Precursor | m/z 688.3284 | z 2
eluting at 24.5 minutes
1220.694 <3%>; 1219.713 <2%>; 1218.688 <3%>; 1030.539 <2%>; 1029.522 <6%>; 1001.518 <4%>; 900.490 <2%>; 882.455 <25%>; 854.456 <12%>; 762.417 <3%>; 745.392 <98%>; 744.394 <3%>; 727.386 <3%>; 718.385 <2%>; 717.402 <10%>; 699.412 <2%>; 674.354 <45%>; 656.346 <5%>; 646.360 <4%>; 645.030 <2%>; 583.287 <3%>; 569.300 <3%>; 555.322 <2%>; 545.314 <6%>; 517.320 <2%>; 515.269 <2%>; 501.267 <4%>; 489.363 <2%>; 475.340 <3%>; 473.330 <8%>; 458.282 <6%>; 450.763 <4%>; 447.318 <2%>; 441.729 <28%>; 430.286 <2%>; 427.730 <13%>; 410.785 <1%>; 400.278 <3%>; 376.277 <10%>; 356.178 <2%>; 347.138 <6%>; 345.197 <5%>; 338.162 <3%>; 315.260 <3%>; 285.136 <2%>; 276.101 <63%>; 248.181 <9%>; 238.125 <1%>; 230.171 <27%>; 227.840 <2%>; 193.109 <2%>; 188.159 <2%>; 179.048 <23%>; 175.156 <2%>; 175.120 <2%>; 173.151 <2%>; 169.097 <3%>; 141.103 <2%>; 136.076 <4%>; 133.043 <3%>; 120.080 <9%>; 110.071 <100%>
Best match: [TMT6plex]-DLSEAHFAPC[Carbamidomethyl]
How sure: 99%
Alternatives: none
Modifications: a TMT 6/10/11-plex tag on the N-terminus and carbamidomethylation on C10; Molecular formula: C57[13C]4H91N14[15N]O19S; Explained intensity: 81%; Bond coverage: 9 of 9; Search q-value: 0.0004; Protein: Insulin-like growth factor-binding protein complex acid labile subunit (IGFALS, P35858); Taxon: Homo sapiens; Precursor neutral mass: 1374.642 Da; Residues the ladder does not order: none
Ions assigned:
1220.694 <3%> none; 1219.713 <2%> none; 1218.688 <3%> none; 1030.539 <2%> none; 1029.522 <6%> b7; 1001.518 <4%> a7; 900.490 <2%> none; 882.455 <25%> b6; 854.456 <12%> a6; 762.417 <3%> none; 745.392 <98%> b5; 744.394 <3%> none; 727.386 <3%> b5-H2O; 718.385 <2%> none; 717.402 <10%> a5; 699.412 <2%> none; 674.354 <45%> b4; 656.346 <5%> b4-H2O; 646.360 <4%> a4; 645.030 <2%> none; 583.287 <3%> none; 569.300 <3%> none; 555.322 <2%> none; 545.314 <6%> b3; 517.320 <2%> a3; 515.269 <2%> none; 501.267 <4%> none; 489.363 <2%> none; 475.340 <3%> none; 473.330 <8%> none; 458.282 <6%> b2; 450.763 <4%> none; 447.318 <2%> none; 441.729 <28%> b6^2; 430.286 <2%> a2; 427.730 <13%> none; 410.785 <1%> none; 400.278 <3%> none; 376.277 <10%> none; 356.178 <2%> none; 347.138 <6%> y3; 345.197 <5%> b1; 338.162 <3%> none; 315.260 <3%> none; 285.136 <2%> HF internal; 276.101 <63%> y2; 248.181 <9%> none; 238.125 <1%> none; 230.171 <27%> whole tag; 227.840 <2%> none; 193.109 <2%> none; 188.159 <2%> none; 179.048 <23%> y1; 175.156 <2%> none; 175.120 <2%> none; 173.151 <2%> none; 169.097 <3%> AP internal; 141.103 <2%> AP-CO internal; 136.076 <4%> none; 133.043 <3%> Imm-C(cam); 120.080 <9%> Imm-F; 110.071 <100%> Imm-H

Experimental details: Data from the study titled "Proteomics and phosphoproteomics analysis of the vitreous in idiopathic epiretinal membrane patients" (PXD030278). Sampled organism(s): Homo sapiens. Sample details: material: vitreous humor. Proteolytic enzyme: trypsin. Acquisition: HCD on Orbitrap Exploris 480.